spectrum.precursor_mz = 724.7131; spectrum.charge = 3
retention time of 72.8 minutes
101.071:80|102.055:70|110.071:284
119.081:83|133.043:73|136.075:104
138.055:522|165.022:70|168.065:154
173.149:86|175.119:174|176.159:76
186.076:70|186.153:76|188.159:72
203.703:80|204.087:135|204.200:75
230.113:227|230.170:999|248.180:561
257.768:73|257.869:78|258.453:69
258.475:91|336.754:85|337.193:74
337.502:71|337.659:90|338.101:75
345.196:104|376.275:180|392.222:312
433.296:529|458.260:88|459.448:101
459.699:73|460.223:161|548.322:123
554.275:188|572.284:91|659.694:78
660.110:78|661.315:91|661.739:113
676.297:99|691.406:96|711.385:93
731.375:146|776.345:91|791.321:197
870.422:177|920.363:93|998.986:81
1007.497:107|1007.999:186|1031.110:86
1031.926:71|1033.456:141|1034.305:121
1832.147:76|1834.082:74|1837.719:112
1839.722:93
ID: (+229.16)-DDTDDEIAK(+229.16)YDGK(+229.16) (secure, 99%)
Chemical formula: C85[13C]12H153N18[15N]3O34; Calculated mass: 2171.1202 Da; Precursor mass error: -1.3 ppm; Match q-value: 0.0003; Precursor neutral mass: 2171.117 Da; Residues the ladder does not order: T3-D4, A8-K9
What each peak is: 102.055 -> imm(E); 136.075 -> imm(Y); 230.170 -> tag ion; 345.196 -> b(1)+; 376.275 -> y(1)+; 433.296 -> y(2)+; 460.223 -> b(2)+; 548.322 -> y(3)+; 676.297 -> b(4)+; 691.406 -> y(8)++; 711.385 -> y(4)+; 731.375 -> b(9)++; 791.321 -> b(5)+; 870.422 -> b(11)++; 920.363 -> b(6)+; 1033.456 -> b(7)+

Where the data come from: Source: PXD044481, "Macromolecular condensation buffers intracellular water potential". The sample derives from Mus musculus. Experimental condition: material: primary lung fibroblasts; tmt channels: control, hypoosmotic, hyperosmotic, low temperature, high temperature (duplicates) mixed in one run. The proteins were cleaved with trypsin. Fragment spectra were generated by HCD and measured on Q Exactive.